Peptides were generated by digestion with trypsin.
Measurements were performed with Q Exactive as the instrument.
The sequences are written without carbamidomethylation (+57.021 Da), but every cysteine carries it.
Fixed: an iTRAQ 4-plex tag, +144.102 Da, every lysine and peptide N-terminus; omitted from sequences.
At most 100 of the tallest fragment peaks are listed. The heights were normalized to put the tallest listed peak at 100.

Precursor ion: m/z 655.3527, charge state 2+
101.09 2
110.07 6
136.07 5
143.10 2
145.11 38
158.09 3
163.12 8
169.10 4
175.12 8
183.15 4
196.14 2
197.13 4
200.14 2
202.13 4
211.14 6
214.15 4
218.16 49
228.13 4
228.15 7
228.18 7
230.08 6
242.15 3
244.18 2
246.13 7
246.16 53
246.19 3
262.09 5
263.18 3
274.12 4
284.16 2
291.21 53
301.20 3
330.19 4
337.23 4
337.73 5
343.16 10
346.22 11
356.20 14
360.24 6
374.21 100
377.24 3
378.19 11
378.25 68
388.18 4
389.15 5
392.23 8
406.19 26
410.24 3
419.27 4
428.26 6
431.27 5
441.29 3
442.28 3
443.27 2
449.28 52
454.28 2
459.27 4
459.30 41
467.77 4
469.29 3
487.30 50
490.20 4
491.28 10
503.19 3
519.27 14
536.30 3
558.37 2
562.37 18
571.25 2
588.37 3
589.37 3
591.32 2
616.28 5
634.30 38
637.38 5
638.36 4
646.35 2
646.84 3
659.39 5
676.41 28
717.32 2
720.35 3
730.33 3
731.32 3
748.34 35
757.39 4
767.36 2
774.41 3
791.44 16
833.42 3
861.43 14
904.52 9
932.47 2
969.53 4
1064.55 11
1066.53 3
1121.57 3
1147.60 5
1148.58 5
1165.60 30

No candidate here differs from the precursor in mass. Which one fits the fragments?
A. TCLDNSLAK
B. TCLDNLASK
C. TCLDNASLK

TCLDNLASK, labeled B. Looking at matched b and y ions, we get 11 for A, 15 for B and 11 for C.

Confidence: 0.99
Peak annotations:
145.11,intact tag
200.14,int. NL-CO
218.16,a1
228.13,int. NL
230.08,int. DN
246.13,int. CL-CO
246.16,b1
274.12,int. CL
291.21,y1
343.16,int. LDN
360.24,y2-H2O
378.19,a2
378.25,y2
388.18,b2-H2O
389.15,int. CLD
406.19,b2
431.27,y3-H2O
449.28,y3
491.28,a3
503.19,int. CLDN
519.27,b3
562.37,y4
616.28,b4-H2O
634.30,b4
646.35,parent-H2O 2+
646.84,parent-NH3 2+
659.39,y5-NH3
676.41,y5
720.35,a5
730.33,b5-H2O
731.32,b5-NH3
748.34,b5
774.41,y6-NH3
791.44,y6
861.43,b6
904.52,y7
932.47,b7
1064.55,y8